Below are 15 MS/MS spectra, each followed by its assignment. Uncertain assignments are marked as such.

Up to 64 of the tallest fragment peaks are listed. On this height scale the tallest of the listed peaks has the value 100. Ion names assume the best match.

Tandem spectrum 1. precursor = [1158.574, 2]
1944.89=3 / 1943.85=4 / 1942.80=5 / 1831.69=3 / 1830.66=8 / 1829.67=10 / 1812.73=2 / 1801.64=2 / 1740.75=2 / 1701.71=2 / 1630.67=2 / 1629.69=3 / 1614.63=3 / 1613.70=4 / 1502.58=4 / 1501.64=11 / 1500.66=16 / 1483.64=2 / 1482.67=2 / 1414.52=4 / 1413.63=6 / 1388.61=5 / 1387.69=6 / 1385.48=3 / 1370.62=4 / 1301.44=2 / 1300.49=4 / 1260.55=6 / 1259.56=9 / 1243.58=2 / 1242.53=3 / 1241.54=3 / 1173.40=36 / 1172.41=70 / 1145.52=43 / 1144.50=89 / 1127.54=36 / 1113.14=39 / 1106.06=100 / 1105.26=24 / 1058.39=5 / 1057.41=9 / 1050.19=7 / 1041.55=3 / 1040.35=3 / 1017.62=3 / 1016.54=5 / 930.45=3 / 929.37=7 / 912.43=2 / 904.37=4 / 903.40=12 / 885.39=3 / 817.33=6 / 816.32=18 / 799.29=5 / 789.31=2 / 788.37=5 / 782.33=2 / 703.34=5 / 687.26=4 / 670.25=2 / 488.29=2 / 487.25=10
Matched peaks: 487.25 y4, 703.34 y6, 903.40 y8, 1016.54 y9, 1144.50 y10, 1259.56 y11, 1387.69 y12, 1629.69 y14, 1942.80 y17, 1050.19 y18²⁺, 687.26 b5, 929.37 b7, 1057.41 b8, 1172.41 b9, 1300.49 b10, 1413.63 b11, 1613.70 b13, 1829.67 b15, 885.39 y8-H2O, 1127.54 y10-NH3, 1241.54 y11-H2O, 1242.53 y11-NH3, 1370.62 y12-NH3, 1740.75 y15-NH3, 670.25 b5-NH3, 799.29 b6-NH3, 912.43 b7-NH3, 1040.35 b8-NH3, 1812.73 b15-NH3, 788.37 a6, 816.32 b6 or y7, 1500.66 y13 or b12, 488.29 y4 M+1, 904.37 y8 M+1, 930.45 b7 M+1, 1017.62 y9 M+1, 1058.39 b8 M+1, 1145.52 y10 M+1, 1173.40 b9 M+1, 1243.58 y11-NH3 M+1, 1260.55 y11 M+1, 1301.44 b10 M+1, 1388.61 y12 M+1, 1414.52 b11 M+1, 1614.63 b13 M+1, 1630.67 y14 M+1, 1830.66 b15 M+1, 1943.85 y17 M+1
Match: [Carbamidomethyl]-C[Carbamidomethyl]RGQQEIQDQLSLSEALQR (fairly confident)
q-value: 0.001; Neutral mass: 2315.133 Da

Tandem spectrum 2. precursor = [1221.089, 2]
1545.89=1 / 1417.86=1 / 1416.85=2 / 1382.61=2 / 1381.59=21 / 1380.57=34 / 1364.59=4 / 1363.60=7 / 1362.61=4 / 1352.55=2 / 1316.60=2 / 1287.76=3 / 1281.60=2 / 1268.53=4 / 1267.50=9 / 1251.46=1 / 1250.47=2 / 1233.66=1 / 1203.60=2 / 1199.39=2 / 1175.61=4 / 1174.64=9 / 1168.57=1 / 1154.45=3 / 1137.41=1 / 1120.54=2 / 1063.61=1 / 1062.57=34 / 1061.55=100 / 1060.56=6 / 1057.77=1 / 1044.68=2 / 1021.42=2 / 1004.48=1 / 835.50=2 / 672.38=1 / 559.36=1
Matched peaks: 559.36 y4, 672.38 y5, 835.50 y6, 1061.55 y8, 1174.64 y9, 1287.76 y10, 1154.45 b9, 1267.50 b10, 1380.57 b11, 1250.47 b10-NH3, 1362.61 b11-H2O, 1363.60 b11-NH3, 1062.57 y8 M+1, 1175.61 y9 M+1, 1251.46 b10-NH3 M+1, 1268.53 b10 M+1, 1364.59 b11-NH3 M+1, 1381.59 b11 M+1
Match: VFIM[Oxidation]DNC[Carbamidomethyl]EELIPEYLNFIR[Label:13C(6)15N(4)] (fairly confident)
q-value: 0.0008; Neutral mass: 2440.163 Da

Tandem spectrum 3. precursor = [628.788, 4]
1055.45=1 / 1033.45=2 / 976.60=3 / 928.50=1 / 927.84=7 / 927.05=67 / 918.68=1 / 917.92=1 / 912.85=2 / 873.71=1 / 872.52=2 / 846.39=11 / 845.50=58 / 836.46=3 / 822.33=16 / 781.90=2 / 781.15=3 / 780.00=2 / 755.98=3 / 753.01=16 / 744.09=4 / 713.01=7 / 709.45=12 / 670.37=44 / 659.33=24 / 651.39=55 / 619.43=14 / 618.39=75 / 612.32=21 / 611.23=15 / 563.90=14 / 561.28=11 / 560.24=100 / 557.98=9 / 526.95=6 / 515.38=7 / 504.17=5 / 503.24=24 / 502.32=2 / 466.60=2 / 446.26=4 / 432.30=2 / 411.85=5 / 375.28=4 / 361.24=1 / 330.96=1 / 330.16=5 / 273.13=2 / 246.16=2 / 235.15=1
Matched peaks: 246.16 y2, 375.28 y3, 446.26 y4, 503.24 y5, 560.24 y6, 659.33 y7, 330.16 y7²⁺, 822.33 y8, 411.85 y8²⁺, 709.45 b12²⁺, 753.01 b13²⁺, 845.50 b15²⁺, 563.90 b15³⁺, 927.05 b16²⁺, 618.39 b16³⁺, 976.60 b17²⁺, 651.39 b17³⁺, 670.37 b18³⁺, 836.46 b15-H2O²⁺, 504.17 y5 M+1, 561.28 y6 M+1
Match: N[Deamidated]NYRNAHSATTWSGQYVGGAEAR with an M+1 precursor (tentative) or NN[Deamidated]YRNAHSATTWSGQYVGGAEAR with an M+1 precursor (doubtful)
Neutral mass: 2511.123 Da (M+1 peak)

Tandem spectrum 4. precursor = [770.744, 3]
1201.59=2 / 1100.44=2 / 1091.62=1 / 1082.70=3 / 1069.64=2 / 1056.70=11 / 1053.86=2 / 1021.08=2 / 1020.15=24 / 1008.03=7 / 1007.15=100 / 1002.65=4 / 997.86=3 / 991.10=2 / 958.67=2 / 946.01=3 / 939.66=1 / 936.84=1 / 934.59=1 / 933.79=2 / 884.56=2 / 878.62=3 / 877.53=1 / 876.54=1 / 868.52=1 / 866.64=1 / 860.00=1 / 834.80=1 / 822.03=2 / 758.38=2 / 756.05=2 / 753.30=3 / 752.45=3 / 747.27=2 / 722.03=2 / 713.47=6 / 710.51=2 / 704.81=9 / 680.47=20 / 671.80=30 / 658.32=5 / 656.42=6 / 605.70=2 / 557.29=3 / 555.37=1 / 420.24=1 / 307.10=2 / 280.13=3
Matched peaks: 557.29 y4, 658.32 y5, 884.56 y7, 1201.59 y10, 722.03 y12²⁺, 822.03 y14²⁺, 878.62 y15²⁺, 958.67 y16²⁺, 1007.15 y17²⁺, 671.80 y17³⁺, 1056.70 y18²⁺, 946.01 b17²⁺, 1002.65 b18²⁺, 753.30 y6-H2O, 280.13 b3-H2O, 704.81 y18³⁺ or b13-H2O²⁺
Match: [Delta:H(2)C(2)]-ATVPC[Carbamidomethyl]LAEKLTSELITHIC[Carbamidomethyl]K (fairly confident)
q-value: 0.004; Neutral mass: 2309.210 Da

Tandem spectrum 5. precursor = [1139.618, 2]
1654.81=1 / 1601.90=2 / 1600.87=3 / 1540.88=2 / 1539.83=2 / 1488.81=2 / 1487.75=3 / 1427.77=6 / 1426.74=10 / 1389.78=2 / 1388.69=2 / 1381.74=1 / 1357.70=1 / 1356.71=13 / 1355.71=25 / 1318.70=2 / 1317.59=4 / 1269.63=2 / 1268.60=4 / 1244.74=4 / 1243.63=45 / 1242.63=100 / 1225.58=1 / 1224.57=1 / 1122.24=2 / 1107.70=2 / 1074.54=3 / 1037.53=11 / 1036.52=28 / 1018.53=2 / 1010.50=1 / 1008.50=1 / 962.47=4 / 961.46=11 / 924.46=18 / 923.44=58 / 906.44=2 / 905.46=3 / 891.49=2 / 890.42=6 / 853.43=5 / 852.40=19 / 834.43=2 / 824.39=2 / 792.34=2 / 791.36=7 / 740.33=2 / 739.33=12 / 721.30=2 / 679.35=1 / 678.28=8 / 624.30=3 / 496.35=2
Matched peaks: 678.28 y7, 791.36 y8, 890.42 y9, 961.46 y10, 1074.54 y11, 1242.63 y13, 1355.71 y14, 1426.74 y15, 1539.83 y16, 624.30 b6, 739.33 b7, 852.40 b8, 923.44 b9, 1036.52 b10, 1317.59 b13, 1388.69 b14, 1487.75 b15, 1600.87 b16, 1224.57 y13-H2O, 721.30 b7-H2O, 834.43 b8-H2O, 905.46 b9-H2O, 1018.53 b10-H2O, 679.35 y7 M+1, 740.33 b7 M+1, 792.34 y8 M+1, 853.43 b8 M+1, 891.49 y9 M+1, 924.46 b9 M+1, 962.47 y10 M+1, 1037.53 b10 M+1, 1243.63 y13 M+1, 1318.70 b13 M+1, 1356.71 y14 M+1, 1389.78 b14 M+1, 1427.77 y15 M+1, 1488.81 b15 M+1, 1540.88 y16 M+1, 1601.90 b16 M+1
Match: [Delta:H(2)C(2)]-ALGVEQDLALPAIAVIGDQSSGK (fairly confident)
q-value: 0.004; Neutral mass: 2277.221 Da

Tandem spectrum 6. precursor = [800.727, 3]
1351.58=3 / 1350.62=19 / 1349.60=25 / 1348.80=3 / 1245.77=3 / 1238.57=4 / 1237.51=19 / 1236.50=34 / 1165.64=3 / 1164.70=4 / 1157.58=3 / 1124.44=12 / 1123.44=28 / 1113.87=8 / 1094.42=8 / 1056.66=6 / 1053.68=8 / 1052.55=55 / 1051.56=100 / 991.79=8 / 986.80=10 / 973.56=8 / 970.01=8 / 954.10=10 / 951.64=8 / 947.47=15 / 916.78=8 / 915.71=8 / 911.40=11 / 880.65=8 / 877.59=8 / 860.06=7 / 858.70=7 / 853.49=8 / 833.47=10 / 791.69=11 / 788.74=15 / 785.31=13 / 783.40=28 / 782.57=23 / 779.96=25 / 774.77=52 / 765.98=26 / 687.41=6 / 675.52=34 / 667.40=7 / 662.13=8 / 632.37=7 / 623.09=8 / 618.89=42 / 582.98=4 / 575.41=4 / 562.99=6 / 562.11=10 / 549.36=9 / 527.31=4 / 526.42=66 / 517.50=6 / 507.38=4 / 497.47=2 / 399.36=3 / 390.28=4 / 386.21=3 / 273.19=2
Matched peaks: 549.36 y4, 1051.56 y8, 526.42 y8²⁺, 1164.70 y9, 582.98 y9²⁺, 273.19 b2, 386.21 b3, 632.37 b5, 1123.44 b9, 562.11 b9²⁺, 1236.50 b10, 618.89 b10²⁺, 1349.60 b11, 675.52 b11²⁺, 788.74 b13²⁺, 1113.87 b18²⁺, 1052.55 y8 M+1, 1124.44 b9 M+1, 1165.64 y9 M+1, 1237.51 b10 M+1, 1350.62 b11 M+1
Match: [Delta:H(2)C(2)]-VFIMDSC[Carbamidomethyl]DELIPEYLNFIR (fairly confident)
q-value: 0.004; Neutral mass: 2399.159 Da

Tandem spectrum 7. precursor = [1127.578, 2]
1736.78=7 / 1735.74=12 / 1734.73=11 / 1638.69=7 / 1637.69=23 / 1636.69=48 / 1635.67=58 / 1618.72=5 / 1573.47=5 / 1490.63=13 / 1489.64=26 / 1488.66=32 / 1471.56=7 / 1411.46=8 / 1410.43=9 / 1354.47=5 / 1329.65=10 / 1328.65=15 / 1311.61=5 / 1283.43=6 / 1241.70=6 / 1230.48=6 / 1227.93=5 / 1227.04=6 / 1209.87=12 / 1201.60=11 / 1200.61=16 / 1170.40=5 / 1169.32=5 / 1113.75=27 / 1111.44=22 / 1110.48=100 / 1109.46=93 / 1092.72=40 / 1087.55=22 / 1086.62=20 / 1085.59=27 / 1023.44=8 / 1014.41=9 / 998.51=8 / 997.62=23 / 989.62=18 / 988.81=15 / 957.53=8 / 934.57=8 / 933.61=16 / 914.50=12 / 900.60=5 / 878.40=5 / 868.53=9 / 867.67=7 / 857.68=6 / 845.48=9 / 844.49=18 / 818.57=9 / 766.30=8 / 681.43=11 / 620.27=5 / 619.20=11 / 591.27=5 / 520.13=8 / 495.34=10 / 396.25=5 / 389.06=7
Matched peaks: 396.25 y3, 495.34 y4, 681.43 y6, 844.49 y7, 957.53 y8, 1085.59 y9, 1200.61 y10, 1328.65 y11, 1488.66 y12, 1635.67 y13, 818.57 y13²⁺, 1734.73 y14, 933.61 y15²⁺, 997.62 y16²⁺, 389.06 b3, 520.13 b4, 619.20 b5, 766.30 b6, 1169.32 b9, 1410.43 b11, 1573.47 b12, 1311.61 y11-NH3, 1618.72 y13-NH3, 591.27 a5, 620.27 b5 M+1, 845.48 y7 M+1, 1086.62 y9 M+1, 1201.60 y10 M+1, 1329.65 y11 M+1, 1411.46 b11 M+1, 1489.64 y12 M+1, 1636.69 y13 M+1, 1735.74 y14 M+1
Match: MEQMVFC[Carbamidomethyl]QDQIYSVVLK[Label:2H(4)]K[Label:2H(4)] (confident)
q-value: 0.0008; Neutral mass: 2253.141 Da

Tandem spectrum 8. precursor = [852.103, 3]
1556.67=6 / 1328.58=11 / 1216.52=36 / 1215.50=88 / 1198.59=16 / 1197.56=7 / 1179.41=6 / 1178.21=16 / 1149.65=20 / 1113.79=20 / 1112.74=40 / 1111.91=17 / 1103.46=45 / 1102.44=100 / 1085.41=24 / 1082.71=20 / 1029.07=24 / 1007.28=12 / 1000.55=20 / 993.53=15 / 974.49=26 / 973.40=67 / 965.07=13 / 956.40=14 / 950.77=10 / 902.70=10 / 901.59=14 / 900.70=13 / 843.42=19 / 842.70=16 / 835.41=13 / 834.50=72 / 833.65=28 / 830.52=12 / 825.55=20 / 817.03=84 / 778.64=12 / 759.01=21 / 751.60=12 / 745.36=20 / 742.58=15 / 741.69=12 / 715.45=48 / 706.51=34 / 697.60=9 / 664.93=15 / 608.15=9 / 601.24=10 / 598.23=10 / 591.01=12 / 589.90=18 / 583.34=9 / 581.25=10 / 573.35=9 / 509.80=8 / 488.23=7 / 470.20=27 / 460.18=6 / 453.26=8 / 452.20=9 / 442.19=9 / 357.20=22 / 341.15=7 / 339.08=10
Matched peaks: 460.18 y8²⁺, 900.70 y16²⁺, 965.07 y17²⁺, 993.53 y18²⁺, 1029.07 y19²⁺, 1178.21 y22²⁺, 1000.55 b11, 573.35 y5-H2O, 901.59 y8-NH3, 973.40 b19-H2O²⁺, 357.20 a4, 902.70 y8-NH3 M+1
Match: AQNAIAGEGMGISH[Carbamidomethyl]ELITLEISSR (doubtful) or AQNAIAGE[Carbamidomethyl]GMGISHELITLEISSR (doubtful) or AQNAIAGEGM[Carbamidomethyl]GISHELITLEISSR (doubtful) or AQNAIAGEGMGISHE[Carbamidomethyl]LITLEISSR (doubtful)
The peaks do not settle the modification site.
Neutral mass: 2553.287 Da

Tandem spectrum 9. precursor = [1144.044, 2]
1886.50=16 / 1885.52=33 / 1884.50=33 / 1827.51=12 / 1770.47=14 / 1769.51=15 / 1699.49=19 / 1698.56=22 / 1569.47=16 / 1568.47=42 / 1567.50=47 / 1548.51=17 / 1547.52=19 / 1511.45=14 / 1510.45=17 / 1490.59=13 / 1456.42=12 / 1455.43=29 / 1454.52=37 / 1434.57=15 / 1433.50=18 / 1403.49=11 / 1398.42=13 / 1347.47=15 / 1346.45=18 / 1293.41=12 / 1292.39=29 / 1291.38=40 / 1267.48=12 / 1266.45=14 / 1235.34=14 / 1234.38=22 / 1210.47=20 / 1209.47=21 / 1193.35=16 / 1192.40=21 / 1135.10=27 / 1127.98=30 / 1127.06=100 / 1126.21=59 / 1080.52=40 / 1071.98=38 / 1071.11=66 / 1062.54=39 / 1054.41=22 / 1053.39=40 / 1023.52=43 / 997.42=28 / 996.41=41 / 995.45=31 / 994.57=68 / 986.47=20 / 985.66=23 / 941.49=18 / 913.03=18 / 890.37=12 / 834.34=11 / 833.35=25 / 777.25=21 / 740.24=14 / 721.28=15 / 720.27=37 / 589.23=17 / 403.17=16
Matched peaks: 403.17 y3, 589.23 y5, 720.27 y6, 833.35 y7, 996.41 y8, 1209.47 y10, 1346.45 y11, 1433.50 y12, 1547.52 y13, 913.03 y15²⁺, 994.57 y16²⁺, 740.24 b5, 1192.40 b9, 1291.38 b10, 1454.52 b11, 1567.50 b12, 1698.56 b13, 1071.11 b17²⁺, 1135.10 p-H2O²⁺, 721.28 y6 M+1, 834.34 y7 M+1, 997.42 y8 M+1, 1193.35 b9 M+1, 1210.47 y10 M+1, 1292.39 b10 M+1, 1347.47 y11 M+1, 1434.57 y12 M+1, 1455.43 b11 M+1, 1548.51 y13 M+1, 1568.47 b12 M+1, 1699.49 b13 M+1
Match: [Carbamidomethyl]-LEYNYNSHNVYIMADKQK (leaning) or LE[Carbamidomethyl]YNYNSHNVYIMADKQK (doubtful)
The peaks do not settle the modification site.
Neutral mass: 2286.073 Da

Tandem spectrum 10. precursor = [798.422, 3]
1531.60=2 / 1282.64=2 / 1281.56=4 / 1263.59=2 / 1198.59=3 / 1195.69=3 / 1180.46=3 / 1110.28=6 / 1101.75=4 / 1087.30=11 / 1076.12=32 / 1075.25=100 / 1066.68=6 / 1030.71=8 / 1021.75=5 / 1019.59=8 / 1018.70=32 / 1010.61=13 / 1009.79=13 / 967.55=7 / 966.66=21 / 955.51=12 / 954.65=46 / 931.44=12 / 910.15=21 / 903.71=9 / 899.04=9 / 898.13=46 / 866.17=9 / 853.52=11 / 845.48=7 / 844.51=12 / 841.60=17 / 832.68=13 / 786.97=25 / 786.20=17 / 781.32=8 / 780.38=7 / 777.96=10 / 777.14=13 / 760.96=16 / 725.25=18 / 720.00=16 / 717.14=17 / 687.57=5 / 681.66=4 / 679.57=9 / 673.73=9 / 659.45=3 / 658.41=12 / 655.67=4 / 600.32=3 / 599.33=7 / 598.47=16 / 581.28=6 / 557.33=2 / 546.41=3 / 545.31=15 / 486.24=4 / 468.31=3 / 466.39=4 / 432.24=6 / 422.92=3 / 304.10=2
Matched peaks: 304.10 y2, 432.24 y3, 545.31 y4, 658.41 y5, 844.51 y6, 422.92 y6²⁺, 931.44 y7, 466.39 y7²⁺, 1195.69 y9, 598.47 y9²⁺, 720.00 y11²⁺, 777.14 y12²⁺, 841.60 y13²⁺, 898.13 y14²⁺, 954.65 y15²⁺, 1018.70 y16²⁺, 679.57 y16³⁺, 1075.25 y17²⁺, 717.14 y17³⁺, 760.96 y18³⁺, 486.24 b4, 1198.59 b10, 1110.28 b18²⁺, 468.31 b4-H2O, 581.28 b5-H2O, 1281.56 b11-H2O, 546.41 y4 M+1, 659.45 y5 M+1, 845.48 y6 M+1
Match: [Acetyl]-AMLQLLQDKDTYSWLLKER (leaning)
Neutral mass: 2392.244 Da

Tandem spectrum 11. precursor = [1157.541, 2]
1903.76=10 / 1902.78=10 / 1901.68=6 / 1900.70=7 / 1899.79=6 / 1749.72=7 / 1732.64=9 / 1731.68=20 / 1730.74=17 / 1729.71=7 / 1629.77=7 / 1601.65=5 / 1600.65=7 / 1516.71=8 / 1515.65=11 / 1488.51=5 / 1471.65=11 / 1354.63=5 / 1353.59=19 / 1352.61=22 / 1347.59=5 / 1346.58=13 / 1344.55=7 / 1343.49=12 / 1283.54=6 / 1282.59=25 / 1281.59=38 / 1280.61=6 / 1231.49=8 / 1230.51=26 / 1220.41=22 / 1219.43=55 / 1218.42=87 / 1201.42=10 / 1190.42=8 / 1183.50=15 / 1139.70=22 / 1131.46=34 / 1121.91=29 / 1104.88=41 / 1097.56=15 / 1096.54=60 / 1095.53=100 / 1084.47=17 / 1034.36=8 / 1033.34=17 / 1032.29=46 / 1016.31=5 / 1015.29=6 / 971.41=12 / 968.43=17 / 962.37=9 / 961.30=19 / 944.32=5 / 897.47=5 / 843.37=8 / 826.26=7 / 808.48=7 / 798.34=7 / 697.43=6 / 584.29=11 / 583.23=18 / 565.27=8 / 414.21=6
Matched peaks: 808.48 y6, 968.43 y7, 1131.46 y8, 1230.51 y9, 1343.49 y10, 1471.65 y11, 1600.65 y12, 1731.68 y13, 583.23 b4, 843.37 b6, 971.41 b7, 1084.47 b8, 1183.50 b9, 1346.58 b10, 1749.72 b13, 697.43 b5-NH3, 826.26 b6-NH3, 1488.51 b11-H2O, 565.27 y4 or b4-H2O, 1231.49 y9 M+1, 1344.55 y10 M+1, 1347.59 b10 M+1, 1601.65 y12 M+1
Match: LH[Carbamidomethyl]FQMEQIVYC[Carbamidomethyl]QDQVYR (doubtful) or [Carbamidomethyl]-LHFQMEQIVYC[Carbamidomethyl]QDQVYR (doubtful) or LHFQM[Carbamidomethyl]EQIVYC[Carbamidomethyl]QDQVYR (doubtful)
The peaks do not settle the modification site.
Neutral mass: 2313.067 Da

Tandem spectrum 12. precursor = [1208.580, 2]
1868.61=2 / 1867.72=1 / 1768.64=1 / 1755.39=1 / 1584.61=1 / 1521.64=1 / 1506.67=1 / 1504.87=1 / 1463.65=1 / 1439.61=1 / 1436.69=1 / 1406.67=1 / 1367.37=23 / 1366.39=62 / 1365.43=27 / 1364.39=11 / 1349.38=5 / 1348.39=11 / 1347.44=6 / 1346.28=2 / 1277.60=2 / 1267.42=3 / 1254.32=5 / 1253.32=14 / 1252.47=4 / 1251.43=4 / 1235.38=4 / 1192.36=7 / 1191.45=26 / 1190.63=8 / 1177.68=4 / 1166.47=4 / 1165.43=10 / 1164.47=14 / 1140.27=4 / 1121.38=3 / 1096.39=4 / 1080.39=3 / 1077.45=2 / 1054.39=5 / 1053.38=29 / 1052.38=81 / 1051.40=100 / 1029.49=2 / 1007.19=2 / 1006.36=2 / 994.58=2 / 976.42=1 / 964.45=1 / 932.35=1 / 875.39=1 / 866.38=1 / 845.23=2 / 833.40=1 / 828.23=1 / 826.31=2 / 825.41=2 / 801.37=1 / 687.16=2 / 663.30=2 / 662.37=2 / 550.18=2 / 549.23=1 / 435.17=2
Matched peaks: 435.17 y3, 549.23 y4, 825.41 y6, 1051.40 y8, 1164.47 y9, 1277.60 y10, 1252.47 b10, 1365.43 b11, 1867.72 b15, 1121.38 b9-H2O, 1235.38 b10-NH3, 1347.44 b11-H2O, 1348.39 b11-NH3, 1052.38 y8 M+1, 1165.43 y9 M+1, 1349.38 b11-NH3 M+1
Match: [Delta:H(2)C(2)]-VFIM[Oxidation]DSC[Carbamidomethyl]DELIPEYLNFIR (fairly confident)
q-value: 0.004; Neutral mass: 2415.145 Da

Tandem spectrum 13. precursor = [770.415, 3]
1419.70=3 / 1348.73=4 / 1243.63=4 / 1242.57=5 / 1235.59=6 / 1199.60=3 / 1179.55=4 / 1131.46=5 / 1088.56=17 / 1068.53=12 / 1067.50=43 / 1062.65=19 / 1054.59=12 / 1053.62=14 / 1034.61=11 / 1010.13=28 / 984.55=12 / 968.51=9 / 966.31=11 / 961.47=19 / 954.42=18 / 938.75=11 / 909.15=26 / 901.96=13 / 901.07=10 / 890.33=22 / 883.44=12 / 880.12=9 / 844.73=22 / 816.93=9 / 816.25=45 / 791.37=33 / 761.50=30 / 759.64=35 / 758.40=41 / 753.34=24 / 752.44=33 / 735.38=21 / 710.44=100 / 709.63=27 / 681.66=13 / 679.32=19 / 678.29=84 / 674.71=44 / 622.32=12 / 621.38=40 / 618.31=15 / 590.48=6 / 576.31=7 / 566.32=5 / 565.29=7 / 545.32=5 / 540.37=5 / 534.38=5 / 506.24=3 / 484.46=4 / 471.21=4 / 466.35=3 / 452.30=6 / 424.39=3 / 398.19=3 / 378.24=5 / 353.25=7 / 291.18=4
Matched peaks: 291.18 y3, 378.24 y4, 506.24 y5, 621.38 y6, 678.29 y7, 791.37 y8, 890.33 y9, 961.47 y10, 1242.57 y13, 1034.61 y20²⁺, 883.44 b8, 954.42 b9, 1067.50 b10, 1235.59 b12, 618.31 b12²⁺, 1348.73 b13, 674.71 b13²⁺, 1419.70 b14, 710.44 b14²⁺, 816.25 b16²⁺, 966.31 b19²⁺, 1010.13 b20²⁺, 1053.62 b21²⁺, 761.50 y16-H2O²⁺, 452.30 b5-H2O, 622.32 y6 M+1, 679.32 y7 M+1, 1068.53 b10 M+1, 1243.63 y13 M+1
Match: ALGVEQD[Carbamidomethyl]LALPAIAVIGDQSSGK (doubtful) or [Carbamidomethyl]-ALGVEQDLALPAIAVIGDQSSGK (doubtful) or ALGVE[Carbamidomethyl]QDLALPAIAVIGDQSSGK (doubtful)
The peaks do not settle the modification site.
Neutral mass: 2308.223 Da

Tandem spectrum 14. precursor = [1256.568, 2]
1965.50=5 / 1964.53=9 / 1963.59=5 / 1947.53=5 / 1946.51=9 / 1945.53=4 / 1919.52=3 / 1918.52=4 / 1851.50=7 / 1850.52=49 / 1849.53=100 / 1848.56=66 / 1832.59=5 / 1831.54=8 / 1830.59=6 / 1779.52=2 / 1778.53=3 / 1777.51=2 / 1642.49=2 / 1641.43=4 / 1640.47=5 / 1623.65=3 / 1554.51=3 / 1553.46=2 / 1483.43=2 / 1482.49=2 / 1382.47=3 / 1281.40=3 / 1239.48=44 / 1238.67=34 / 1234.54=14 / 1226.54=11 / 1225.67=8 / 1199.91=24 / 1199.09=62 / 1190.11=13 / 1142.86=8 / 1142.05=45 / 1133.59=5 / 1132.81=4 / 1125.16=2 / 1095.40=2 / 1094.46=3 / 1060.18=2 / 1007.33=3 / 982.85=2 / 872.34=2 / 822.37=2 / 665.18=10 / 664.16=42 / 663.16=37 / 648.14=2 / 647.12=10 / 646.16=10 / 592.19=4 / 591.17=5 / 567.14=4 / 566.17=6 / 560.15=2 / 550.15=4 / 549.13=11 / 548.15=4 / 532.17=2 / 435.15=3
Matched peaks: 560.15 y6, 822.37 y8, 1007.33 y10, 1094.46 y11, 1553.46 y15, 1848.56 y18, 1142.05 y21²⁺, 549.13 b4, 664.16 b5, 872.34 b7, 1623.65 y16-NH3, 532.17 b4-NH3, 646.16 b5-H2O, 550.15 b4 M+1, 665.18 b5 M+1, 1095.40 y11 M+1
Match: NN[Deamidated]YRN[Deamidated]AHSATTWSGQYVGGAEAR (tentative) or N[Deamidated]NYRN[Deamidated]AHSATTWSGQYVGGAEAR (doubtful) or NN[Deamidated]YRNAHSATTWSGQ[Deamidated]YVGGAEAR (doubtful)
The peaks do not settle the modification site.
Neutral mass: 2511.121 Da

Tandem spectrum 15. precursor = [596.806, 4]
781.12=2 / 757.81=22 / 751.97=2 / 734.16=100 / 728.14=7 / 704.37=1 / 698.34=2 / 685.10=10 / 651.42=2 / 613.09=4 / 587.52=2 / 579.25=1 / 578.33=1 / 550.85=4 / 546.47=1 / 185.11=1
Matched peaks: 651.42 y15³⁺, 685.10 y16³⁺, 734.16 y17³⁺, 757.81 y18³⁺, 185.11 b2, 704.37 b6, 728.14 y17-H2O³⁺
Match: LAFTD[Carbamidomethyl]VSIKNFEEFFNLHR (doubtful) or [Carbamidomethyl]-LAFTDVSIKNFEEFFNLHR (doubtful) or LAFTDVSIKNFEEFFNLH[Carbamidomethyl]R (doubtful) or LAFTDVSIK[Carbamidomethyl]NFEEFFNLHR (doubtful)
The peaks do not settle the modification site.
Neutral mass: 2383.195 Da

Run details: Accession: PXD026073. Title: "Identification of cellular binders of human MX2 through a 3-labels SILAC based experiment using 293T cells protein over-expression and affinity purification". The sample analysed here came from Homo sapiens. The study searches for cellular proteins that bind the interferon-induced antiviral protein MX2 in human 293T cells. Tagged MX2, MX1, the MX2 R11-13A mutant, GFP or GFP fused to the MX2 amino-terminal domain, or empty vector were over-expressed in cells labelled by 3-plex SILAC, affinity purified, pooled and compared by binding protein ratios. Enzyme: trypsin. These spectra were measured on LTQ Orbitrap Velos. Expect fragment mass errors of up to 0.5 m/z.